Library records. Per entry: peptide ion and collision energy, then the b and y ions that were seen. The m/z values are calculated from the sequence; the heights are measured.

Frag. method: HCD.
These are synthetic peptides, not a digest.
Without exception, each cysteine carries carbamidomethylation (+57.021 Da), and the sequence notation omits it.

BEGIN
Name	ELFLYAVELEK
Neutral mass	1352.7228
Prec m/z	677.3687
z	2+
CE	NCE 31
243.134 / 100 "b(2)"
851.451 / 89 "y(7)"
688.388 / 54 "y(6)"
617.350 / 32 "y(5)"
390.202 / 28 "b(3)"
518.282 / 28 "y(4)"
389.239 / 27 "y(3)"
964.535 / 26 "y(8)"
147.113 / 25 "y(1)"
276.155 / 14 "y(2)"
1111.603 / 13 "y(9)"
END

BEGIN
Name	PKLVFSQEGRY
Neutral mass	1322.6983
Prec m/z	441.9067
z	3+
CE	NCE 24
524.246 / 100 "y(4)"
395.204 / 70 "y(3)"
652.305 / 27 "y(5)"
370.172 / 18 "y(6)²⁺"
438.307 / 18 "b(4)"
326.656 / 16 "y(5)²⁺"
585.376 / 16 "b(5)"
739.337 / 16 "y(6)"
400.737 / 15 "b(7)²⁺"
182.081 / 11 "y(1)"
226.155 / 11 "b(2)"
293.192 / 11 "b(5)²⁺"
443.706 / 11 "y(7)²⁺"
465.258 / 11 "b(8)²⁺"
336.708 / 9 "b(6)²⁺"
672.408 / 8 "b(6)"
339.239 / 7 "b(3)"
613.830 / 7 "y(10)²⁺"
262.627 / 3 "y(4)²⁺"
571.819 / 3 "b(10)²⁺"
800.466 / 3 "b(7)"
886.405 / 3 "y(7)"
END

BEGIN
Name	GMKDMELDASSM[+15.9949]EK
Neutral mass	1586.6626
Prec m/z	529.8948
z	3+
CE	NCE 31
597.255 / 100 "y(5)"
692.274 / 90 "b(6)"
783.319 / 70 "y(7)"
668.292 / 66 "y(6)"
510.223 / 43 "y(4)"
563.232 / 23 "b(5)"
147.113 / 22 "y(1)"
432.191 / 18 "b(4)"
920.385 / 17 "b(8)"
805.358 / 13 "b(7)"
423.191 / 10 "y(3)"
189.069 / 9 "b(2)"
276.155 / 8 "y(2)"
700.308 / 8 "y(12)²⁺"
896.403 / 8 "y(8)"
460.696 / 6 "b(8)²⁺"
299.131 / 5 "y(5)²⁺"
346.641 / 5 "b(6)²⁺"
334.650 / 4 "y(6)²⁺"
403.183 / 4 "b(7)²⁺"
317.164 / 3 "b(3)"
392.163 / 2 "y(7)²⁺"
448.705 / 2 "y(8)²⁺"
991.422 / 2 "b(9)"
END

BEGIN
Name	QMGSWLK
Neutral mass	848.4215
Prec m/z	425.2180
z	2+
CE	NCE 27
590.330 / 100 "y(5)"
147.113 / 39 "y(1)"
260.197 / 24 "y(2)"
446.276 / 18 "y(3)"
533.308 / 10 "y(4)"
721.370 / 10 "y(6)"
260.106 / 3 "b(2)"
295.668 / 3 "y(5)²⁺"
361.189 / 3 "y(6)²⁺"
703.323 / 3 "b(6)"
END

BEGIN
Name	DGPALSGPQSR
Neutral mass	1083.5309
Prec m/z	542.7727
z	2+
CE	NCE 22
631.316 / 100 "y(6)"
454.230 / 53 "b(5)"
456.749 / 52 "y(9)²⁺"
544.284 / 42 "y(5)"
744.400 / 22 "y(7)"
341.146 / 21 "b(4)"
541.262 / 18 "b(6)"
487.262 / 11 "y(4)"
270.108 / 9 "b(3)"
485.259 / 6 "y(10)²⁺"
598.283 / 4 "b(7)"
815.437 / 4 "y(8)"
408.222 / 3 "y(8)²⁺"
262.151 / 2 "y(2)"
END

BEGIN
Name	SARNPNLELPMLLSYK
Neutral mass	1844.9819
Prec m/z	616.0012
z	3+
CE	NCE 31
851.470 / 100 "y(7)"
882.443 / 56 "b(8)"
426.238 / 45 "y(7)²⁺"
640.316 / 24 "b(6)"
964.554 / 18 "y(8)"
995.527 / 16 "b(9)"
377.204 / 15 "b(7)²⁺"
441.725 / 15 "b(8)²⁺"
623.376 / 14 "y(5)"
753.400 / 14 "b(7)"
320.662 / 13 "b(6)²⁺"
754.417 / 13 "y(6)"
397.208 / 12 "y(3)"
429.220 / 11 "b(4)"
1093.596 / 11 "y(9)"
199.108 / 9 "y(3)²⁺"
510.292 / 8 "y(4)"
498.267 / 7 "b(9)²⁺"
147.113 / 5 "y(1)"
725.398 / 5 "b(13)²⁺"
377.712 / 4 "y(6)²⁺"
482.780 / 4 "y(8)²⁺"
310.176 / 3 "y(2)"
315.178 / 3 "b(3)"
1206.680 / 2 "y(10)"
159.076 / 1 "b(2)"
612.314 / 1 "b(11)²⁺"
844.464 / 1 "y(14)²⁺"
END

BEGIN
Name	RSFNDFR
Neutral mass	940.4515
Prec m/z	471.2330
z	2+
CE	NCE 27
322.187 / 100 "y(2)"
620.279 / 96 "b(5)"
175.119 / 5 "y(1)"
785.358 / 5 "y(6)"
767.347 / 3 "b(6)"
505.252 / 2 "b(4)"
698.326 / 1 "y(5)"
END

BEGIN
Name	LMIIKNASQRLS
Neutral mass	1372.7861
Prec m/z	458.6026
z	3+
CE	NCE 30
452.254 / 100 "y(8)²⁺"
775.406 / 77 "y(7)"
565.338 / 63 "y(10)²⁺"
630.858 / 53 "y(11)²⁺"
508.796 / 48 "y(9)²⁺"
245.132 / 46 "b(2)"
903.501 / 40 "y(8)"
590.326 / 31 "y(5)"
661.363 / 29 "y(6)"
106.050 / 22 "y(1)"
503.294 / 14 "y(4)"
358.216 / 8 "b(3)"
1016.585 / 8 "y(9)"
500.286 / 7 "b(9)²⁺"
375.235 / 6 "y(3)"
578.337 / 6 "b(10)²⁺"
219.134 / 4 "y(2)"
END

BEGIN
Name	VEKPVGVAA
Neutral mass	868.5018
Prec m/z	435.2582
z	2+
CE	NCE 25
709.424 / 100 "b(7)"
161.092 / 94 "y(2)"
641.398 / 66 "y(7)"
770.441 / 33 "y(8)"
229.118 / 28 "b(2)"
610.356 / 28 "b(6)"
390.734 / 23 "b(8)²⁺"
780.461 / 23 "b(8)"
355.216 / 18 "b(7)²⁺"
513.303 / 15 "y(6)"
553.334 / 8 "b(5)"
260.160 / 2 "y(3)"
357.213 / 2 "b(3)"
454.266 / 2 "b(4)"
317.182 / 1 "y(4)"
END

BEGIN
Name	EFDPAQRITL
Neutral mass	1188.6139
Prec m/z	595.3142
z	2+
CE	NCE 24
798.483 / 100 "y(7)"
399.745 / 80 "y(7)²⁺"
913.510 / 44 "y(8)"
233.150 / 34 "y(2)"
457.259 / 21 "y(8)²⁺"
502.335 / 18 "y(4)"
630.393 / 17 "y(5)"
957.479 / 17 "b(8)"
529.767 / 16 "b(9)²⁺"
392.145 / 15 "b(3)"
277.118 / 13 "b(2)"
701.430 / 11 "y(6)"
132.102 / 7 "y(1)"
479.243 / 6 "b(8)²⁺"
844.395 / 3 "b(7)"
346.234 / 2 "y(3)"
530.793 / 2 "y(9)²⁺"
560.235 / 2 "b(5)"
688.294 / 2 "b(6)"
1058.526 / 2 "b(9)"
422.701 / 1 "b(7)²⁺"
END

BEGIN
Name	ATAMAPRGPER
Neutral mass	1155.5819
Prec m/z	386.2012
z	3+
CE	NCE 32
492.756 / 100 "y(9)²⁺"
457.237 / 50 "y(8)²⁺"
175.119 / 31 "y(1)"
543.280 / 29 "y(10)²⁺"
391.717 / 24 "y(7)²⁺"
458.236 / 17 "y(4)"
173.092 / 16 "b(2)"
356.198 / 12 "y(6)²⁺"
401.214 / 2 "y(3)"
711.390 / 2 "y(6)"
END